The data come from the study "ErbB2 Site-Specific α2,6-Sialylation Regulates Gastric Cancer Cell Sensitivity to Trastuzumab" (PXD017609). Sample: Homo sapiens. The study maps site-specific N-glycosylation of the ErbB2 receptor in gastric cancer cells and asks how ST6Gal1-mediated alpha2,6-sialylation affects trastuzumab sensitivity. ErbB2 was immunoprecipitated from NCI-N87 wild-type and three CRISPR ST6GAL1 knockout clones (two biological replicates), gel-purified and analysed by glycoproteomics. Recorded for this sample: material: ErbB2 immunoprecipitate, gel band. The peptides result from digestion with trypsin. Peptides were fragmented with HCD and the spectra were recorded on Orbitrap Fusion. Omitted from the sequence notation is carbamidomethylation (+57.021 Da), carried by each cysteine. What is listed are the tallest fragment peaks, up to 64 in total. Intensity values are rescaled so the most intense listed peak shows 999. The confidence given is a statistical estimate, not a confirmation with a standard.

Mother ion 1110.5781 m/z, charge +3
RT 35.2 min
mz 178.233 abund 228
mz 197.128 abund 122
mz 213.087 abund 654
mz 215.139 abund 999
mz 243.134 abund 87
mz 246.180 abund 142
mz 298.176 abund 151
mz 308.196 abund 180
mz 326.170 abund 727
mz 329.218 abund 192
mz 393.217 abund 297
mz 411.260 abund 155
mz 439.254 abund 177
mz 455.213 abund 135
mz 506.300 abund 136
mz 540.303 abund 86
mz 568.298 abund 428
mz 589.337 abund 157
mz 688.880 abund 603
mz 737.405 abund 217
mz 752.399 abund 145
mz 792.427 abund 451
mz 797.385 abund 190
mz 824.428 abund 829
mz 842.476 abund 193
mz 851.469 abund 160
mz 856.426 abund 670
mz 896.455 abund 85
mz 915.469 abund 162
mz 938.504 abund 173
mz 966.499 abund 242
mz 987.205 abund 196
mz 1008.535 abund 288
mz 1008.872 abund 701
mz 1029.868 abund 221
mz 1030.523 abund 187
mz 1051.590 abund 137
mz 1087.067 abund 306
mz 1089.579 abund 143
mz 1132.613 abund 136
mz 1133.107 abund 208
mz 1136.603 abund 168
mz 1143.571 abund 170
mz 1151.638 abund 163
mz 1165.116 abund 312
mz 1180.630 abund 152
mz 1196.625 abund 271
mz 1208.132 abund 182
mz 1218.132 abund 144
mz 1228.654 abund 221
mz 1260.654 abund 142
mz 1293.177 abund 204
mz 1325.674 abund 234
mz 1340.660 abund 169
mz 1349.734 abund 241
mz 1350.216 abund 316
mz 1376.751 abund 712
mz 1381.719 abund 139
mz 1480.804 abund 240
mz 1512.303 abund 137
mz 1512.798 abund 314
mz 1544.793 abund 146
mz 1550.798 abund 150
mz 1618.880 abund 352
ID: EIPDLLEKGERLPQPPICTIDVYM(+15.99)IM(+15.99)VK
Confidence: fairly confident, 90%
Other candidates: none
Formula: C148H245N35O45S3 | Calculated monoisotopic mass: 3328.7121 Da | Precursor mass error: +0.1 ppm | Bond coverage: 10 of 27 | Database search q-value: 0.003 | Source protein: Receptor tyrosine-protein kinase erbB-2 (ERBB2, P04626)
Matched peaks:
a(2) 215.139
y(14)-CH4SO(2+) 824.428
internal-IPD 326.170
b(12)-NH3 1376.751
y(14)(2+) 856.426
b(12)-NH3(2+) 688.880
b(5) 568.298
b(14) 1618.880
y(3) 393.217
y(8)-CH4SO 966.499
y(21)-CH4SO(2+) 1228.654
y(26)(3+) 1029.868
b(13)-NH3(2+) 737.405
y(3)-CH4SO 329.218
b(21)(2+) 1208.132
internal-PPI 308.196
internal-IPDL 439.254
y(9) 1143.571
y(11)-CH4SO 1340.660
y(7) 915.469
y(7)-CH4SO 851.469
y(5)-CH4SO 589.337
y(10)-CH4SO 1180.630
y(13)-CH4SO 1550.798
y(6)-CH4SO 752.399
y(21)(2+) 1260.654
y(2) 246.180
y(23)(2+) 1381.719
y(4) 506.300
b(4) 455.213
b(2) 243.134
a(5) 540.303